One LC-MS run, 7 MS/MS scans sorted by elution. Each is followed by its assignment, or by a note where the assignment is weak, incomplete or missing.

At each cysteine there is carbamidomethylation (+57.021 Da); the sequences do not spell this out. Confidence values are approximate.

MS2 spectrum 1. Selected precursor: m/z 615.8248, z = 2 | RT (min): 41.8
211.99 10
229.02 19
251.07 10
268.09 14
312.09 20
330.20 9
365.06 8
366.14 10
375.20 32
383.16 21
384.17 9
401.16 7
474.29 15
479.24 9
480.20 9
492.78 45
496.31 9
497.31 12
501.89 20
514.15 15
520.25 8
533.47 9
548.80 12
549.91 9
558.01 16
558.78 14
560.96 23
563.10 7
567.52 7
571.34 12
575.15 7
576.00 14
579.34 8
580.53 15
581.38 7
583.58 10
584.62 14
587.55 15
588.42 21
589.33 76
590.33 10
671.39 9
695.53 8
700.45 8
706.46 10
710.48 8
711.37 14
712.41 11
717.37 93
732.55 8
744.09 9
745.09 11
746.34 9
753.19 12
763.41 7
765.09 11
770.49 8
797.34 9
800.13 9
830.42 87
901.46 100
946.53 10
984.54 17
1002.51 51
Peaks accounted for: 375.20 y3 +SLR; 474.29 y4 +V; 589.33 y5 +S(+27.99); 717.37 y6 +Q; 830.42 y7 +L; 901.46 y8 +A; 1002.51 y9 +T; 501.89 y9^2; 229.02 b2 +NN; 330.20 b3 +T; 401.16 b4 +A; 514.15 b5 +L; 700.45 y6-NH3; 984.54 y9-H2O; 492.78 y9-H2O^2; 211.99 b2-NH3; 312.09 b3-H2O; 383.16 b4-H2O; 496.31 b5-H2O; 590.33 y5 iso1
Possible sequences: {"NNTALQS(+27.99)VSLR": "80%", "NNTALQSVS(+27.99)LR": "5%", "another sequence or form": "15%"}
The doubt is over which residue is modified.

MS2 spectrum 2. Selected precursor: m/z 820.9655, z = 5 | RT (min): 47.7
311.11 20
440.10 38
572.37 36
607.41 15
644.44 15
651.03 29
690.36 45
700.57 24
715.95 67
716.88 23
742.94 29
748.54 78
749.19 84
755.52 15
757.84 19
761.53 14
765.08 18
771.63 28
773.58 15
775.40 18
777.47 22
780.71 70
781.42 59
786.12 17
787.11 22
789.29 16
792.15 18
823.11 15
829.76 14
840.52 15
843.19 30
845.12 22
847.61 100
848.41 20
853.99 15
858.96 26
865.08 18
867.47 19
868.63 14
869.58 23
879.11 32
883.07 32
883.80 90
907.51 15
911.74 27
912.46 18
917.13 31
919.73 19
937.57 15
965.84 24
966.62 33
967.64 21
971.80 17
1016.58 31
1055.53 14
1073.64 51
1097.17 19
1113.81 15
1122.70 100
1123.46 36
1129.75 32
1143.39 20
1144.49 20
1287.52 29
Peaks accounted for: 690.36 y6; 651.03 y11^2; 700.57 y12^2 +V; 765.08 y13^2 +E; 937.57 y16^2 +SEE; 1016.58 y18^2 +TG; 1122.70 y20^2 +PD; 883.80 y24^3; 1129.75 y30^3; 1287.52 b24^2; 917.13 y17-H3PO4^2; 311.11 b3-H2O; 440.10 b4-H2O; 845.12 y15-H3PO4^2 or y23^3; 1073.64 y20-H3PO4^2 or y19^2
Possible sequences: {"EAQELGSPEDRLQDSSDPDTGSEEEVSSRLS(+79.97)PPHSPR": "50%", "EAQELGSPEDRLQDSSDPDTGSEEEVSS(+79.97)RLSPPHSPR": "20%", "EAQELGSPEDRLQDSSDPDTGSEEEVS(+79.97)SRLSPPHSPR": "15%", "another sequence or form": "15%"}
The doubt is over which residue is modified.
Organism: Mus musculus

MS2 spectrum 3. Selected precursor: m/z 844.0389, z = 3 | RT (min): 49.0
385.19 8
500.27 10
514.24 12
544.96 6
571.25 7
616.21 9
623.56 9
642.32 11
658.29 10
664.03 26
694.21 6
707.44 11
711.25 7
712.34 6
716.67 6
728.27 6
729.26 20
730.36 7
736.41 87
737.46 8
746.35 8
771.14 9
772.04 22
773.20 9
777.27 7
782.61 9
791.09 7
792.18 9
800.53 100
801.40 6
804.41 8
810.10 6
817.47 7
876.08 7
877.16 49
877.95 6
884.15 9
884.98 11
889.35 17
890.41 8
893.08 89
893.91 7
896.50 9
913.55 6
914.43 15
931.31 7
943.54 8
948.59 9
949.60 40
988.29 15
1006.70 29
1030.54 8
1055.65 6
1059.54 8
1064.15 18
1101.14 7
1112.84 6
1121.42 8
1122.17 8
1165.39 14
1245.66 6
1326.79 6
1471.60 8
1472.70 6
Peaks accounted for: 500.27 y4; 571.25 y5 +A; 642.32 y6 +A; 729.26 y7 +S; 889.35 y8 +C; 1245.66 y11 +WAV; 800.53 y15^2; 893.08 y17^2 +NA; 949.60 y18^2 +L; 1064.15 y20^2 +NN(+0.98); 1121.42 y21^2 +D; 1165.39 y22^2 +S; 746.35 b7; 931.31 b9 +NA; 988.29 b10 +G; 711.25 y7-H2O; 616.21 b6-NH3; 728.27 b7-H2O; 736.41 y13^2 or b14^2; 772.04 y14^2 or b15^2; 1471.60 y13 or b14; 730.36 y7 iso1; 890.41 y8 iso1
Possible sequences: {"SNSDNN(+0.98)LNAGAPEWAVCSAATSHR": "55%", "SNSDN(+0.98)NLNAGAPEWAVCSAATSHR": "40%"}
The doubt is over which residue is modified.

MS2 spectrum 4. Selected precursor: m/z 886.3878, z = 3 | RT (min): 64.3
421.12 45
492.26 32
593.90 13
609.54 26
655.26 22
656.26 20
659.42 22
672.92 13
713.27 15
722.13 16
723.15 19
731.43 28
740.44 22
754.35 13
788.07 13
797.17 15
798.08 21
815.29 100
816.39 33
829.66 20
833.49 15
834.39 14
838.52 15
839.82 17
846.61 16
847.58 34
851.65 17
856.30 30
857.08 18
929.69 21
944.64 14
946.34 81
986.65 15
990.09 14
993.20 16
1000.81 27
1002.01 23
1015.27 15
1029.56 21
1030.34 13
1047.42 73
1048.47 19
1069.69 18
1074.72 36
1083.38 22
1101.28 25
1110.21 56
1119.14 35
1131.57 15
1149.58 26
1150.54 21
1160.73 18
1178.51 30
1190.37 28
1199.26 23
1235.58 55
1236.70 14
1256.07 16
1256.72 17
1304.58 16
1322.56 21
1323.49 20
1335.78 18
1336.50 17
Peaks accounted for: 421.12 y3 +CNK; 492.26 y4 +A; 655.26 y5 +Y; 815.29 y6 +C; 946.34 y7 +M; 1047.42 y8 +T; 1178.51 y9 +M; 1235.58 y10 +G; 1322.56 y11 +S; 1149.58 b10; 1335.78 b12 +SV; 740.44 b14^2 +SG; 856.30 b16^2 +MT; 1119.14 b20^2; 1199.26 b21^2 +C; 1256.07 b22^2 +N; 1131.57 b10-H2O; 731.43 b14-H2O^2; 847.58 b16-H2O^2; 1074.72 b19-H2O^2; 1110.21 b20-H2O^2; 659.42 b12-H2O^2 or a6; 816.39 y6 iso1; 1048.47 y8 iso1; 1150.54 b10 iso1; 1323.49 y11 iso1
Possible sequences: {"YTN(+0.98)GHLFTTISVSGMTMCYACNK": "80%", "another sequence or form": "20%"}

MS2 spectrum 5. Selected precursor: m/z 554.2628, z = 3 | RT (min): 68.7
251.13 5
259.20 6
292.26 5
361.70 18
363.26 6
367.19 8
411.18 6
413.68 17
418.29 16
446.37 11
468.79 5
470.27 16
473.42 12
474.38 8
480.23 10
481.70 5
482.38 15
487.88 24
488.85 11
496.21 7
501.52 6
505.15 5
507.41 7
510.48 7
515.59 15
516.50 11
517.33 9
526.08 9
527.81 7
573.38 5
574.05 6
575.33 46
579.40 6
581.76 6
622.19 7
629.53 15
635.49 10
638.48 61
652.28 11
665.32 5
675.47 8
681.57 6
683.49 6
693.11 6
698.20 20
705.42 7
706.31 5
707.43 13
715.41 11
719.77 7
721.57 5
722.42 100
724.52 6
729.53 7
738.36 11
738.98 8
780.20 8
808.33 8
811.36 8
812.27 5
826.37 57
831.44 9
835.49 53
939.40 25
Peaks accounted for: 446.37 y4; 575.33 y5 +E; 722.42 y6 +F; 361.70 y6^2; 835.49 y7 +L; 418.29 y7^2; 482.38 y8^2 +Q; 693.11 y11^2 +EEY; 698.20 b5; 826.37 b6 +Q; 413.68 b6^2; 939.40 b7 +L; 470.27 b7^2; 729.53 b11^2; 705.42 y6-NH3; 473.42 y8-H2O^2; 808.33 b6-H2O
Possible sequences: {"FT(+27.99)EEYQLFEELGK": "50%", "(+27.99)-FTEEYQLFEELGK": "35%", "another sequence or form": "15%"}
The doubt is over which residue is modified.

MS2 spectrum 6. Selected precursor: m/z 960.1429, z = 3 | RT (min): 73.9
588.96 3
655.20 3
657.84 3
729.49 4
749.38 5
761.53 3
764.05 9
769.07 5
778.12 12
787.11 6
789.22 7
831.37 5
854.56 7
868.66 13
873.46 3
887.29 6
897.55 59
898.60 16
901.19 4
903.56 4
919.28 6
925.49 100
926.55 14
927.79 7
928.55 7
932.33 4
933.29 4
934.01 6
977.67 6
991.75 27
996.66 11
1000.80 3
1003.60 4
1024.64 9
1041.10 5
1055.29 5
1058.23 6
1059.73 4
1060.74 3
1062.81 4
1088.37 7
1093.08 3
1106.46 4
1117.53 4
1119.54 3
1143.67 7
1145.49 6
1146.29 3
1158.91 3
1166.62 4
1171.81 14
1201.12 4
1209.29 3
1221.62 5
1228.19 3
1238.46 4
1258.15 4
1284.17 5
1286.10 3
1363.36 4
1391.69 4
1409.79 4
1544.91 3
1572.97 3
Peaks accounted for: none made
Possible sequences: unknown

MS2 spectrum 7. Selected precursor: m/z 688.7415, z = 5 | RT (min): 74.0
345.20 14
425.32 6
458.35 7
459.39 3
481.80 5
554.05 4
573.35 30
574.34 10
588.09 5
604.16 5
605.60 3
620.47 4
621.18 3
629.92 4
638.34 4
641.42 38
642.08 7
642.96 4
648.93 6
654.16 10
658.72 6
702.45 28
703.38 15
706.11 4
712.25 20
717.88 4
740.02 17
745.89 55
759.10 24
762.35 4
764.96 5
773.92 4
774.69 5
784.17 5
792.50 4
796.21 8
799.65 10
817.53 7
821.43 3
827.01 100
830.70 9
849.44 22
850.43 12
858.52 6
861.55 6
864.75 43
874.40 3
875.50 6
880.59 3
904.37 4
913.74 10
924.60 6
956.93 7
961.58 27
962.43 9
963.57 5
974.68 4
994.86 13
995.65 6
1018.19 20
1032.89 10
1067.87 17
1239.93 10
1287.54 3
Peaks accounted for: 345.20 y3 +VAR; 458.35 y4 +I; 573.35 y5 +D; 702.45 y6 +E; 849.44 y7 +F; 481.80 y8^2 +L; 654.16 y12^2; 817.53 y15^2 +DLV; 773.92 b13^2; 830.70 b14^2 +I; 961.58 b16^2 +FD; 641.42 b16^3; 1018.19 b17^2 +L; 1067.87 b18^2 +V; 712.25 b18^3; 745.89 b19^3 +T; 1239.93 b22^2 +GGE; 827.01 b22^3; 864.75 b23^3 +L; 913.74 b24^3 +F; 994.86 b26^3 or y18-H2O^2; 574.34 y5 iso1; 703.38 y6 iso1; 850.43 y7 iso1
Possible sequences: {"LHDSIS(+27.99)EEGHHYLIFDLVTGGELFEDIVAR": "30%", "LHDS(+27.99)ISEEGHHYLIFDLVTGGELFEDIVAR": "30%", "(+27.99)-LHDSISEEGHHYLIFDLVTGGELFEDIVAR": "25%", "another sequence or form": "15%"}
The doubt is over which residue is modified.

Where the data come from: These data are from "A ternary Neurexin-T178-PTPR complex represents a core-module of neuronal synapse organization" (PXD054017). Species listed for the study: Mus musculus and Rattus norvegicus. Multi-epitope affinity purifications with many antibodies against synaptic proteins, using solubilized mouse brain membranes, were analysed by label-free MS to map trans-synaptic protein networks; IgG and target-knockout APs serve as negative controls. Knockdown of the tetraspanin T178B in cultured neurons tested its role in the Neurexin-T178-PTPR core module. Sample conditions: material: brain membrane fraction; genotype: NRX3 knockout; treatment: affinity purification with anti-NRX3; method: Orbitrap Elite, CID top10. Cleaved with trypsin. Fragmented using CID. MS2 resolution: low (0.5 m/z tolerance).